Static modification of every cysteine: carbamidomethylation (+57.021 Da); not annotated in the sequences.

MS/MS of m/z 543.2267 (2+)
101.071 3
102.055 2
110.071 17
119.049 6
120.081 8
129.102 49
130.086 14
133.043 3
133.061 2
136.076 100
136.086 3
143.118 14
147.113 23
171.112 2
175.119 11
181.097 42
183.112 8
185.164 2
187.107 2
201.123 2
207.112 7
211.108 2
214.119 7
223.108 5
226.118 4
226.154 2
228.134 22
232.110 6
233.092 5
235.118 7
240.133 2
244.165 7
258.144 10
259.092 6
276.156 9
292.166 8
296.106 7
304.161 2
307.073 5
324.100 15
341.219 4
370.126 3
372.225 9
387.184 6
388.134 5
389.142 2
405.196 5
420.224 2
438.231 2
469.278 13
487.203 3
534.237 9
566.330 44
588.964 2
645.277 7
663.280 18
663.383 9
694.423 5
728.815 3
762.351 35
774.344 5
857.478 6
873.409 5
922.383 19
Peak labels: {"Imm-E": 102.055, "y1-H2O": 129.102, "y1-NH3": 130.086, "Imm-C(cam)": 133.043, "Imm-Y": 136.076, "y1": 147.113, "y2-H2O": 258.144, "internal EE": 259.092, "y2": 276.156, "a2": 296.106, "b2": 324.100, "internal EEE-H2O": 370.126, "y3-H2O": 387.184, "internal EEE": 388.134, "y3": 405.196, "internal VEEE": 487.203, "y4": 534.237, "y5-H2O": 645.277, "y5": 663.280, "y6": 762.351, "y7": 922.383}
First choice: YCVEEEEK (confident)
Mods: only the fixed ones; Formula: C45H68N10O19S; Calculated mass: 1084.4383 Da; Share of listed intensity explained: 51%; Measured neutral mass: 1084.439 Da; Order not fixed by the main ion series: none

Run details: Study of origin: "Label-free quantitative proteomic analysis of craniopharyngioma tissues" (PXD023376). This one is from Homo sapiens. Conditions of this sample: material: tumor tissue; clinical group: adamantinomatous craniopharyngioma. Proteolytic enzyme: trypsin. Tandem mass spectra were obtained on Q Exactive Plus by means of HCD fragmentation.